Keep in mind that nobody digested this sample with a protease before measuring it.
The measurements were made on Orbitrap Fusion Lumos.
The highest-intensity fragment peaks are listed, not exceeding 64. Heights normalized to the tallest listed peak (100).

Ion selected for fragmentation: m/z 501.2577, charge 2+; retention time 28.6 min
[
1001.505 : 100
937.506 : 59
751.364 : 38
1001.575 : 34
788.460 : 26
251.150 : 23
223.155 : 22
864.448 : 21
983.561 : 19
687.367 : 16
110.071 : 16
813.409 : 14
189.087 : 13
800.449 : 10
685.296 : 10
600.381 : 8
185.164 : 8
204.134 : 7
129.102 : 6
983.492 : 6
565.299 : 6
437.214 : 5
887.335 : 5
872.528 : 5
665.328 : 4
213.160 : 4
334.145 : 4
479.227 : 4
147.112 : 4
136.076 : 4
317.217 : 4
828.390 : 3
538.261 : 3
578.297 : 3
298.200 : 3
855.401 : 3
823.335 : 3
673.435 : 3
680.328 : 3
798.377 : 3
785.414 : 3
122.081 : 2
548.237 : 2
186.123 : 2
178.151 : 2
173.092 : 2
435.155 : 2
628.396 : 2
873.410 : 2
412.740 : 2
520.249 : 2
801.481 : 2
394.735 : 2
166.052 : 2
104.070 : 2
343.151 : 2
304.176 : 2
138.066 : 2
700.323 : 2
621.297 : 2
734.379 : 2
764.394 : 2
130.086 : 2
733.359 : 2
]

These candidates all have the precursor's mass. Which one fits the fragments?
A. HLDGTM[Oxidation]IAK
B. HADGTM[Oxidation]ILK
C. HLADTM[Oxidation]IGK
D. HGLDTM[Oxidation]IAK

It is C, HLADTM[Oxidation]IGK.

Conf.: confident
Fragment matches: 147.112 y1+ +K, 204.134 y2+ +G, 317.217 y3+ +I, 565.299 y5+ +TM[Oxidation], 680.328 y6+ +D, 751.364 y7+ +A, 864.448 y8+ +L, 251.150 b2+ +HL, 437.214 b4+ +AD, 538.261 b5+ +T, 685.296 b6+ +M[Oxidation], 343.151 b6++, 798.377 b7+ +I, 855.401 b8+ +G, 129.102 y1-H2O+, 130.086 y1-NH3+, 186.123 y2-H2O+, 687.367 y7-CH4SO+, 733.359 y7-H2O+, 800.449 y8-CH4SO+, 304.176 b3-H2O+, 520.249 b5-H2O+, 621.297 b6-CH4SO+, 334.145 b6-H2O++, 734.379 b7-CH4SO+, 223.155 a2+, 1001.505 p+, 435.155 internal-ADTM[Oxidation], 110.071 Imm-H
Probably mixed in: ATYSVGM[Oxidation]QK (2+), giving 173.092 b2+, 479.227 y4+, 578.297 y5+, 665.328 y6+, 828.390 y7+